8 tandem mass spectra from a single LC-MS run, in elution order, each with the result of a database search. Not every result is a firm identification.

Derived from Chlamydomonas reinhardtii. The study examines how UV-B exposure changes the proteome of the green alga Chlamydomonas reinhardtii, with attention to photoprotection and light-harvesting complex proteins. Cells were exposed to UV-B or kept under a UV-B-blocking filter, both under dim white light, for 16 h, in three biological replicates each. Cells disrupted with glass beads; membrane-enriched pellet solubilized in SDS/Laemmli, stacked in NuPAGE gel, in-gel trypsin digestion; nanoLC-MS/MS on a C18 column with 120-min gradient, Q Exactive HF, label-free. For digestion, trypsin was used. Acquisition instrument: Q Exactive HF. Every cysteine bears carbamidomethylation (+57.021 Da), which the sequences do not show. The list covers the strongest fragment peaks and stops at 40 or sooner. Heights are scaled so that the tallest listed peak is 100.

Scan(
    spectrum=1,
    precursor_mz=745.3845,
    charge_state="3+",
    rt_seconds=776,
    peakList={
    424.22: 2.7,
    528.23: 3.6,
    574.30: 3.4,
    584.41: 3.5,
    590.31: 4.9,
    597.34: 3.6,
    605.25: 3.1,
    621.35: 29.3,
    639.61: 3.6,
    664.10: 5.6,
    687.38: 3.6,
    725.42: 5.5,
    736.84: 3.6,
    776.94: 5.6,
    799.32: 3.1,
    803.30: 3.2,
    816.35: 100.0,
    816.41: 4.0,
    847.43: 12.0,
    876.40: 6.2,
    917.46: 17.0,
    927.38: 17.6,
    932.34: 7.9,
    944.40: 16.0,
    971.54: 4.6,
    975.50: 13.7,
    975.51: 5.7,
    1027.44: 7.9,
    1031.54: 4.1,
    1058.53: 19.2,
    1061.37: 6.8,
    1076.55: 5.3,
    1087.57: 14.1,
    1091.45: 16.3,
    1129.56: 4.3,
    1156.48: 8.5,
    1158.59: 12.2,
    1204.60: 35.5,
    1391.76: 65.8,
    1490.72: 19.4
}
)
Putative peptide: VIRHDPEQTAGITPETAEAAK, very likely
Intensity explained: 35%
Cleavages seen: 9 of 20
Source protein: Uncharacterized protein (CHLRE_10g418450v5, A0A2K3D902)
Location: 32-52
Labelled peaks:
590.31 y(6)
816.41 y(8)
917.46 y(9)
1087.57 y(11)
1158.59 y(12)
621.35 b(5)
847.43 b(7)
424.22 b(7)^2
975.50 b(8)
1076.55 b(9)
574.30 b(10)^2
1204.60 b(11)
1058.53 b(9)-H2O
1129.56 b(10)-H2O
528.23 internal PETAE
Probably co-isolated: KADDDEEEEAEEEEPVIKK (3+, m/z 744.67): y(5) 584.41, b(7) 803.30, b(8) 932.34, y(8) 971.54

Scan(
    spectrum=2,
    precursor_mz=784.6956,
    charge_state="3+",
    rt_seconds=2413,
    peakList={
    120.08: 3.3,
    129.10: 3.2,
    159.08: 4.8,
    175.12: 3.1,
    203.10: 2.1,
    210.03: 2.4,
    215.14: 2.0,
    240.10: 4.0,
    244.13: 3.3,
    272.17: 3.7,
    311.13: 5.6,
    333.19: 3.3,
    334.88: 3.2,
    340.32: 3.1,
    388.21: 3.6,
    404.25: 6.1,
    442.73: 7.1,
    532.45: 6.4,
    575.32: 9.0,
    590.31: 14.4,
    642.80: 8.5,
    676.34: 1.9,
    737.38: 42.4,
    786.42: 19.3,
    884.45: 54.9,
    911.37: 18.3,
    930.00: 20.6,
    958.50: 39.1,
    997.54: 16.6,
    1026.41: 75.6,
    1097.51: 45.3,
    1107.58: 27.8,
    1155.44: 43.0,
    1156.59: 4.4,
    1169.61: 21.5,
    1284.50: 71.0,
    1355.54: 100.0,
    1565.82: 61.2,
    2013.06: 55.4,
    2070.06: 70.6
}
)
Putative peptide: [Gln->pyro-Glu]-QQAAREEDDEEALFFADKEK, near certain
Intensity explained: 53%
Cleavages seen: 11 of 19
Source protein: Era-type G domain-containing protein (CHLRE_02g141706v5, A0A2K3E4B6)
Location: 108-127
Labelled peaks:
404.25 y(3)
590.31 y(5)
737.38 y(6)
884.45 y(7)
442.73 y(7)^2
997.54 y(8)
240.10 b(2)
311.13 b(3)
911.37 b(8)
1026.41 b(9)
1155.44 b(10)
1284.50 b(11)
1355.54 b(12)
129.10 y(1)-H2O
244.13 internal DK
120.08 imm. F

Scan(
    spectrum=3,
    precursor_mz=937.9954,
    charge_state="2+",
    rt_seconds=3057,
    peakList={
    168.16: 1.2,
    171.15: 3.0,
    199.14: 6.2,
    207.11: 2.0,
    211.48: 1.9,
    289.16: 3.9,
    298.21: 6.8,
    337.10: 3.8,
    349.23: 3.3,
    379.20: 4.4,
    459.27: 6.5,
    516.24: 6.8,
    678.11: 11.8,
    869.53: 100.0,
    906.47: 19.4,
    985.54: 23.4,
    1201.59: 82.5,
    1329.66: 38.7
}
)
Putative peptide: VVVFTQGCDPTIVAVGGR, very likely
Intensity explained: 76%
Cleavages seen: 7 of 17
Source protein: Adenosine kinase (CHLRE_03g204601v5, A0A2K3DZ72)
Location: 176-193
Labelled peaks:
289.16 y(3)
459.27 y(5)
869.53 y(9)
1201.59 y(12)
1329.66 y(13)
199.14 b(2)
298.21 b(3)
171.15 a(2)

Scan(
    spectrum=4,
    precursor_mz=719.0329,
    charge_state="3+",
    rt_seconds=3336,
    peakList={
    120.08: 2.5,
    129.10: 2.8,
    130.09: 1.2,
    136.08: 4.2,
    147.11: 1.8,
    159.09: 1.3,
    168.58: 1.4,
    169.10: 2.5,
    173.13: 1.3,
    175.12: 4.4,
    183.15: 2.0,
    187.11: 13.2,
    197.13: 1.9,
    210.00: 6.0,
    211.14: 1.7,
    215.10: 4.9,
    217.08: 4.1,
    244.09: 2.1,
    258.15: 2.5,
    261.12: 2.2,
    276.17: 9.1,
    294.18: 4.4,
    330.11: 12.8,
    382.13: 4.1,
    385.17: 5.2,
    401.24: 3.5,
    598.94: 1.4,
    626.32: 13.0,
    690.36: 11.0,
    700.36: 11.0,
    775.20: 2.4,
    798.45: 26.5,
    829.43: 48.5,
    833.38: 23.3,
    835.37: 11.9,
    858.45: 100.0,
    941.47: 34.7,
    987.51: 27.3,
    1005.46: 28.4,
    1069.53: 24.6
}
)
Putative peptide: SDRGPISIDQVEPAAAIMER, very likely
Intensity explained: 42%
Cleavages seen: 6 of 19
Labelled peaks:
175.12 y(1)
690.36 y(6)
858.45 y(8)
626.32 b(6)
941.47 b(9)
1069.53 b(10)
169.10 internal PA
183.15 internal PI-CO
211.14 internal PI
244.09 internal DQ

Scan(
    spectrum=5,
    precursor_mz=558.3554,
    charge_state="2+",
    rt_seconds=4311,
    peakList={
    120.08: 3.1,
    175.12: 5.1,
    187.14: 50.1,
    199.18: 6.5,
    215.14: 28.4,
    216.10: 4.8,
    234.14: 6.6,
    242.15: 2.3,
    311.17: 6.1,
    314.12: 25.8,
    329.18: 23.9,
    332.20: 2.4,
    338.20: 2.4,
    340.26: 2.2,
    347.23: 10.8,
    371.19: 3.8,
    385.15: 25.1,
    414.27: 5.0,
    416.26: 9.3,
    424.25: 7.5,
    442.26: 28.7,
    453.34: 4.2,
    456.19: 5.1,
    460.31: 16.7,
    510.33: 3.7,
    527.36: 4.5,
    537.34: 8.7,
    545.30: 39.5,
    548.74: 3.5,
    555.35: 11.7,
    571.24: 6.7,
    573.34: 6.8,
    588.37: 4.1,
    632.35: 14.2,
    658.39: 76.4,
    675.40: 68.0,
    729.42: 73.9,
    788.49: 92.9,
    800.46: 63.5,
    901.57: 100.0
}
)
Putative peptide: TLILSQLLSK, near certain
Intensity explained: 52%
Cleavages seen: 7 of 9
Source protein: Small ribosomal subunit protein uS2c (rps2, A0A218N8X3)
Location: 654-663
Labelled peaks:
234.14 y(2)
347.23 y(3)
460.31 y(4)
588.37 y(5)
675.40 y(6)
338.20 y(6)^2
788.49 y(7)
901.57 y(8)
215.14 b(2)
510.33 b(5)-H2O
187.14 a(2)
216.10 internal SQ
242.15 internal QL
311.17 internal LSQ-H2O
329.18 internal LSQ
340.26 internal LIL
442.26 internal ILSQ

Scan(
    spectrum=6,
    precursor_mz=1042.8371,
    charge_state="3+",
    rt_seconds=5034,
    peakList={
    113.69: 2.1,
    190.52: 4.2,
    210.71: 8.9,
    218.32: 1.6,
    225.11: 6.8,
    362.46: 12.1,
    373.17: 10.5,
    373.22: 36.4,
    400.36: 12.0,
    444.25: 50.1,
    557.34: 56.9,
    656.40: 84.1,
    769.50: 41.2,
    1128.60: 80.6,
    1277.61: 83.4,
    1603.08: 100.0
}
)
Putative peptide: TATFCAGILNNIDYNSNECQALVLAPTR, toss-up
Labelled peaks:
373.22 y(3)
444.25 y(4)
557.34 y(5)
656.40 y(6)
769.50 y(7)
1128.60 y(10)

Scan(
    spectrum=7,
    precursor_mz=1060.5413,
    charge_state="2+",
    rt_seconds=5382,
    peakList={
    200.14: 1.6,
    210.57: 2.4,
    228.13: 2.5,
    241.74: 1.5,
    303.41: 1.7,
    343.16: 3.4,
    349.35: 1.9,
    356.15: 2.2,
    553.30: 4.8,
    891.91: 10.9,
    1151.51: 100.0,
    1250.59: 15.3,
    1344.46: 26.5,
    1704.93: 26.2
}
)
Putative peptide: NLDLTSILVPEEDGAFTGTK, very likely
Intensity explained: 65%
Cleavages seen: 5 of 19
Source protein: Pyruvate kinase (CHLRE_06g280950v5, A0A2K3DPM5)
Location: 10-29
Labelled peaks:
553.30 y(5)
1151.51 y(11)
1250.59 y(12)
228.13 b(2)
343.16 b(3)
200.14 a(2)
356.15 internal PEE

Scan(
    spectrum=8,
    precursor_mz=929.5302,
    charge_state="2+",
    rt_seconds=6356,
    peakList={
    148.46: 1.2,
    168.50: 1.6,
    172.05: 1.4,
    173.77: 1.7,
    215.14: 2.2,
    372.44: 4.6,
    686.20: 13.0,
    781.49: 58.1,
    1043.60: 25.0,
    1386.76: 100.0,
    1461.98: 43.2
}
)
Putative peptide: TLGTVPFVFDPVPVLTR, very likely
Intensity explained: 74%
Cleavages seen: 4 of 16
Source protein: Pherophorin domain-containing protein (CHLRE_17g710300v5, A0A2K3CPL3)
Location: 615-631
Labelled peaks:
781.49 y(7)
1043.60 y(9)
1386.76 y(12)
215.14 b(2)